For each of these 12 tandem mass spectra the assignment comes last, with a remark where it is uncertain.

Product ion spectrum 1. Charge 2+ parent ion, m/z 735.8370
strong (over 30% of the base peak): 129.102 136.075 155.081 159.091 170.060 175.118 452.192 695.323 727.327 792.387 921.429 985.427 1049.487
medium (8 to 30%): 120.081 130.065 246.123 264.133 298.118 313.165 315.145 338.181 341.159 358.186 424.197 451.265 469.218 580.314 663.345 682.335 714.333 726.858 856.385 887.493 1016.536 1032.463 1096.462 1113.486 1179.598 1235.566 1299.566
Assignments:
| m/z | ion |
|---|---|
| 136.075 | immonium Y |
| 159.091 | immonium W |
| 175.118 | y1 |
| 338.181 | y2 |
| 341.159 | b2-NH3 |
| 358.186 | b2 |
| 451.265 | y3 |
| 469.218 | b3-NH3 |
| 663.345 | y5-CH4SO |
| 727.327 | parent-NH3++ |
| 792.387 | y6-CH4SO |
| 856.385 | y6 |
| 921.429 | y7-CH4SO |
| 985.427 | y7 |
| 1049.487 | y8-CH4SO |
| 1096.462 | y8-NH3 |
| 1113.486 | y8 |
| 1235.566 | y9-CH4SO |
| 1299.566 | y9 |
Best candidate: (carb)-KWQEEM(ox)ELYR
Confidence: 0.55
Next best: K(carb)WQEEM(ox)ELYR 0.35
Positional isomers that this scan does not fully resolve.
From protein: Apolipoprotein A-I (APOA1, P02647)
Protein positions: 131-140

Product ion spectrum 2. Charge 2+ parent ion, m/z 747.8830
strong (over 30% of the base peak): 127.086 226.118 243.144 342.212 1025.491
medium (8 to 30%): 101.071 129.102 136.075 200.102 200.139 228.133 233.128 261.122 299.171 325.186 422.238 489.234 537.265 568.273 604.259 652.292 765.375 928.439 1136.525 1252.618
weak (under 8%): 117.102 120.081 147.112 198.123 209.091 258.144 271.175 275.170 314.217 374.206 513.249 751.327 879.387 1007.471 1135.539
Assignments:
| m/z | ion |
|---|---|
| 101.071 | immonium Q |
| 120.081 | immonium F |
| 129.102 | y1-H2O |
| 136.075 | immonium Y |
| 147.112 | y1 |
| 200.139 | VQ-CO internal |
| 226.118 | b2-NH3 |
| 228.133 | VQ internal |
| 233.128 | PY-CO internal |
| 243.144 | b2 |
| 258.144 | y2-NH3 |
| 261.122 | PY internal |
| 271.175 | K(carb)V internal |
| 275.170 | y2 |
| 314.217 | a3 |
| 325.186 | b3-NH3 |
| 342.212 | b3 |
| 374.206 | PYL internal |
| 422.238 | y3 |
| 489.234 | PYLD internal |
| 513.249 | y8++ |
| 537.265 | y4 |
| 568.273 | y9-H2O++ |
| 604.259 | PYLDD internal |
| 652.292 | y5 |
| 751.327 | PYLDDF internal |
| 765.375 | y6 |
| 928.439 | y7 |
| 1007.471 | y8-H2O |
| 1025.491 | y8 |
| 1135.539 | y9-H2O |
| 1136.525 | y9-NH3 |
| 1252.618 | y10 |
Best candidate: AK(carb)VQPYLDDFQK
Confidence: 0.80
Next best: (carb)-AKVQPYLDDFQK 0.10
Positional isomers that this scan does not fully resolve.
From protein: Apolipoprotein A-I (APOA1, P02647)
Protein positions: 119-130

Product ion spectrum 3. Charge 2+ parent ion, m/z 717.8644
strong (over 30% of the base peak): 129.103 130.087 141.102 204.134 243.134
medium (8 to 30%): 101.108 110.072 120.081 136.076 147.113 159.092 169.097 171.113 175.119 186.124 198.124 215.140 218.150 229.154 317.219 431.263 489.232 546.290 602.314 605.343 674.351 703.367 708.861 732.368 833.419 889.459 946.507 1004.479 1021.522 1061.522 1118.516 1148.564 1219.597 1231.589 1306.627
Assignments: no assignments
Best candidate: unassigned

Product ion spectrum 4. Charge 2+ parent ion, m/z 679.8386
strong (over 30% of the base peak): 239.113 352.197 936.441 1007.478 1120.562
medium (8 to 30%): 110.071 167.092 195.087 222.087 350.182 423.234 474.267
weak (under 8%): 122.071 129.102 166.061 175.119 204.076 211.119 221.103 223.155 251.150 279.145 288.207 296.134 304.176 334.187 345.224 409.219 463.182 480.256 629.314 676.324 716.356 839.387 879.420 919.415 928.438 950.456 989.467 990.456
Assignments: no assignments
Best candidate: not identified

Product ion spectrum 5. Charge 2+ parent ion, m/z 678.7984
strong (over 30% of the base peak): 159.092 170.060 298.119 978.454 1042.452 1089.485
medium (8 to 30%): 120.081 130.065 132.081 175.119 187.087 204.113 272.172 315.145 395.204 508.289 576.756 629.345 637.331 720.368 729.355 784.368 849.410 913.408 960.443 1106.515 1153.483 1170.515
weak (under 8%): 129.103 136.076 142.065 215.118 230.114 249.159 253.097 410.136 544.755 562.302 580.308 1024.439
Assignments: no assignments
Best candidate: not identified

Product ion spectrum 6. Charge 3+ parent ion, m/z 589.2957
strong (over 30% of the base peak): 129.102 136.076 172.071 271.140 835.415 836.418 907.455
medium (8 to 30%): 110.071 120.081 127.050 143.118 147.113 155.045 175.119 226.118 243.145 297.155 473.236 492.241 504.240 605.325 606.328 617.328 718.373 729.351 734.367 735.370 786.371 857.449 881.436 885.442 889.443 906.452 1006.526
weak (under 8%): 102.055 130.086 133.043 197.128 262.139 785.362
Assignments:
| m/z | ion |
|---|---|
| 102.055 | immonium E |
| 129.102 | y1-H2O |
| 130.086 | y1-NH3 |
| 136.076 | immonium Y |
| 143.118 | a1 |
| 147.113 | y1 |
| 504.240 | y4 |
| 617.328 | y5 |
| 718.373 | y6 |
| 729.351 | b6 |
| 786.371 | b7 |
| 857.449 | a8 |
| 881.436 | y7 |
| 885.442 | b8 |
Best candidate: (cam)-LRTEGDGVYTLNNEK
Confidence: 0.30
Next best: LRTEGD(cam)GVYTLNNEK 0.20; LRTE(cam)GDGVYTLNNEK 0.20
Positional isomers that this scan does not fully resolve.

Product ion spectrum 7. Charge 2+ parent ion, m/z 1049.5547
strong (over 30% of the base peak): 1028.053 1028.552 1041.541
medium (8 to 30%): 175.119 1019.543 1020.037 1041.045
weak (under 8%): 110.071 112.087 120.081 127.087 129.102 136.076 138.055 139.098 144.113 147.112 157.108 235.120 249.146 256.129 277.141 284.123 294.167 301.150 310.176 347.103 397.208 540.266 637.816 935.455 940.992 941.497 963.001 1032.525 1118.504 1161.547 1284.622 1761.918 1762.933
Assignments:
| m/z | ion |
|---|---|
| 110.071 | immonium H |
| 112.087 | immonium R-NH3 |
| 120.081 | immonium F |
| 136.076 | immonium Y |
| 157.108 | y1-H2O |
| 175.119 | y1 |
| 277.141 | b2-NH3 |
| 294.167 | b2 |
| 637.816 | b10++ |
| 935.455 | b7 |
| 963.001 | y15-NH3++ |
| 1041.045 | parent-NH3++ |
| 1041.541 | parent-NH3++ isotope |
| 1161.547 | b9 |
Best candidate: RHPYFYAPELLFFAK(carb)R
Confidence: 0.40

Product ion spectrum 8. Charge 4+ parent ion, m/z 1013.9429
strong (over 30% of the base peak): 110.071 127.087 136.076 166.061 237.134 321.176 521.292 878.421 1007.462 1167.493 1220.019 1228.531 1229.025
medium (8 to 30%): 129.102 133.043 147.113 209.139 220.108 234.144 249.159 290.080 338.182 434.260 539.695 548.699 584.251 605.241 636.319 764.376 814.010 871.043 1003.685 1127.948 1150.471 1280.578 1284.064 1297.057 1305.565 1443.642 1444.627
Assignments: no assignments
Best candidate: no peptide assigned

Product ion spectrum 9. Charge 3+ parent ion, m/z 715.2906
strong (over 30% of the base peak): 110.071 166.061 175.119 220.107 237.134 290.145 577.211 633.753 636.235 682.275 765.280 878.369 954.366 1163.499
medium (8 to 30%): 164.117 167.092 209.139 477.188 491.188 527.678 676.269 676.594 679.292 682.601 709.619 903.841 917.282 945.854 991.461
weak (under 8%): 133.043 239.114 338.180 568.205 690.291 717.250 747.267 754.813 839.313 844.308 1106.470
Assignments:
| m/z | ion |
|---|---|
| 110.071 | immonium H |
| 133.043 | immonium C(cam) |
| 175.119 | y1 |
| 209.139 | a2 |
| 237.134 | b2 |
| 239.114 | HT internal |
| 290.145 | y2 |
| 338.180 | b3 |
| 491.188 | b7++ |
| 568.205 | b9-H2O++ |
| 577.211 | b9++ |
| 633.753 | b10++ |
| 636.235 | y5 |
| 679.292 | y11++ |
| 690.291 | b11++ |
| 709.619 | parent-NH3+++ |
| 747.267 | y6-H2O |
| 754.813 | b12++ |
| 765.280 | y6 |
| 839.313 | y13++ |
| 878.369 | y7 |
| 903.841 | y14++ |
| 945.854 | y15-NH3++ |
| 954.366 | y15++ |
| 991.461 | y8 |
| 1106.470 | y9 |
| 1163.499 | y10 |
Best candidate: VHTEC(cam)C(cam)H(cam)GDLLEC(cam)ADDR
Confidence: 0.75

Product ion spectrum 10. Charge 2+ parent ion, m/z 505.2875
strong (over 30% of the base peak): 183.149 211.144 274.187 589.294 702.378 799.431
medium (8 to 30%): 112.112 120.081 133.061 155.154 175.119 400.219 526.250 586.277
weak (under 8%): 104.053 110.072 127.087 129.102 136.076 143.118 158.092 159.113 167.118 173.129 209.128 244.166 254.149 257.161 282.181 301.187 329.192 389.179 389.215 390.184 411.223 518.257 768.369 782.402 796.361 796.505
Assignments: no assignments
Best candidate: no reliable match

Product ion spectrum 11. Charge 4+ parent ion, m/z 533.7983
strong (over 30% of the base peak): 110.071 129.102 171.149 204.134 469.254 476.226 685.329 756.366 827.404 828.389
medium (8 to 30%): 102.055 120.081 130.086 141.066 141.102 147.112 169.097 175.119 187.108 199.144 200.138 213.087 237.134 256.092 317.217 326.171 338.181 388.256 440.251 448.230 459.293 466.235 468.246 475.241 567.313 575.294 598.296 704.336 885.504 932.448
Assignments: no assignments
Best candidate: not identified

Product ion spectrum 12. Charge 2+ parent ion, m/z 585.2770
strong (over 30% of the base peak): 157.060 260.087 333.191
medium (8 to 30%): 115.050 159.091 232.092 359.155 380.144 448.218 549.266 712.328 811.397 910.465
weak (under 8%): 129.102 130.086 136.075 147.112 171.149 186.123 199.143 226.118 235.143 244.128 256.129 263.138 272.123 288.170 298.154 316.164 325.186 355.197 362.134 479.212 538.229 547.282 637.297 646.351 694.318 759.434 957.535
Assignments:
| m/z | ion |
|---|---|
| 129.102 | y1-H2O |
| 130.086 | y1-NH3 |
| 136.075 | immonium Y |
| 147.112 | y1 |
| 159.091 | immonium W |
| 171.149 | VV-CO internal |
| 199.143 | VV internal |
| 232.092 | a2 |
| 235.143 | VY-CO internal |
| 260.087 | b2 |
| 263.138 | VY internal |
| 316.164 | y2-NH3 |
| 333.191 | y2 |
| 359.155 | b3 |
| 362.134 | YTD-H2O internal |
| 380.144 | YTD internal |
| 448.218 | y3 |
| 479.212 | VYTD internal |
| 549.266 | y4 |
| 694.318 | y5-H2O |
| 712.328 | y5 |
| 811.397 | y6 |
| 910.465 | y7 |
Best candidate: (cam)-SDVVYTDWK
Confidence: 0.55
Next best: SD(cam)VVYTDWK 0.20
Positional isomers that this scan does not fully resolve.

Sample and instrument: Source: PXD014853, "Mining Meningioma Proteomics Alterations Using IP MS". The sample was taken from Homo sapiens. Experimental condition: material: brain tumor tissue lysate; treatment: immunoprecipitation with anti-ANXA2 antibody; extract: ANXA2 immunoprecipitate, SDS-PAGE separated. Proteins were cut into peptides with trypsin. The spectra come from Q Exactive, and fragmentation was by HCD.